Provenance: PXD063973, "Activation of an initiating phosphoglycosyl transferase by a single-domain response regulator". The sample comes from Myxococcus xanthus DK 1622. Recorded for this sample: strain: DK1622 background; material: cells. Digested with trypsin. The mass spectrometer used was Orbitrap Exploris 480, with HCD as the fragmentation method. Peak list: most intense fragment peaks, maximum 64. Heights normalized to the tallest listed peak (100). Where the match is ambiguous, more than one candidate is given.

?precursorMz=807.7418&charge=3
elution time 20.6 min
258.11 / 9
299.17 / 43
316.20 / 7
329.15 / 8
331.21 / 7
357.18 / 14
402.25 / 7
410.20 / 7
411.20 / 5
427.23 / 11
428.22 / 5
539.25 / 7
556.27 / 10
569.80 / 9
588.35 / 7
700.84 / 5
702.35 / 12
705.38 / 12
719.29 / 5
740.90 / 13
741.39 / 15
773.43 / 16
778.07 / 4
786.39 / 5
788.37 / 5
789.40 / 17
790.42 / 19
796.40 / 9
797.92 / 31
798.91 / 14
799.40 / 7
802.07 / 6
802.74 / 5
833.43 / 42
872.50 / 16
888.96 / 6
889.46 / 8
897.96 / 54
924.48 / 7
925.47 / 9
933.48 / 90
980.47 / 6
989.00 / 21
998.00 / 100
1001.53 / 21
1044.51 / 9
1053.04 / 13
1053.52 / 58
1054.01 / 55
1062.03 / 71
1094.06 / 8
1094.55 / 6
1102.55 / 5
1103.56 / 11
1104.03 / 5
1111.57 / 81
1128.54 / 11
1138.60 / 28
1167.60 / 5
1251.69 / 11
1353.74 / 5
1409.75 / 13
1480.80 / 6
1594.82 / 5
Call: AQVQEAEANAGTLHEVNASVAGVR
Reliability: very strong, 99%
PTMs: none; Matched intensity: 77%; Backbone bonds with an ion: 17 of 23; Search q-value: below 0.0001; From protein: Methyl-accepting chemotaxis protein (MXAN_6962, Q1CWZ6); Order taken from the database: A1-Q2, G11-T12, N17-A18, S19-V20, G22-R24
Matched peaks:
258.11 / 9 = internal QE
299.17 / 43 = b3
316.20 / 7 = ?
329.15 / 8 = internal QEA
331.21 / 7 = y3
357.18 / 14 = internal VQE
402.25 / 7 = y4
410.20 / 7 = b4-NH3
411.20 / 5 = ?
427.23 / 11 = b4
428.22 / 5 = ?
539.25 / 7 = b5-NH3
556.27 / 10 = b5
569.80 / 9 = y11 2+
588.35 / 7 = y6
700.84 / 5 = ?
702.35 / 12 = ?
705.38 / 12 = y14 2+
719.29 / 5 = ?
740.90 / 13 = y15 2+
741.39 / 15 = ?
773.43 / 16 = y8
778.07 / 4 = ?
786.39 / 5 = ?
788.37 / 5 = ?
789.40 / 17 = y16-NH3 2+
790.42 / 19 = ?
796.40 / 9 = ?
797.92 / 31 = y16 2+
798.91 / 14 = ?
799.40 / 7 = ?
802.07 / 6 = precursor-NH3 3+
802.74 / 5 = ?
833.43 / 42 = y17 2+
872.50 / 16 = y9
888.96 / 6 = y18-H2O 2+
889.46 / 8 = y18-NH3 2+
897.96 / 54 = y18 2+
924.48 / 7 = y19-H2O 2+
925.47 / 9 = ?
933.48 / 90 = y19 2+
980.47 / 6 = ?
989.00 / 21 = y20-H2O 2+
998.00 / 100 = y20 2+
1001.53 / 21 = y10
1044.51 / 9 = ?
1053.04 / 13 = ?
1053.52 / 58 = y21-NH3 2+
1054.01 / 55 = ?
1062.03 / 71 = y21 2+
1094.06 / 8 = ?
1094.55 / 6 = ?
1102.55 / 5 = y22-H2O 2+
1103.56 / 11 = ?
1104.03 / 5 = ?
1111.57 / 81 = y22 2+
1128.54 / 11 = ?
1138.60 / 28 = y11
1167.60 / 5 = ?
1251.69 / 11 = y12
1353.74 / 5 = ?
1409.75 / 13 = y14
1480.80 / 6 = y15
1594.82 / 5 = y16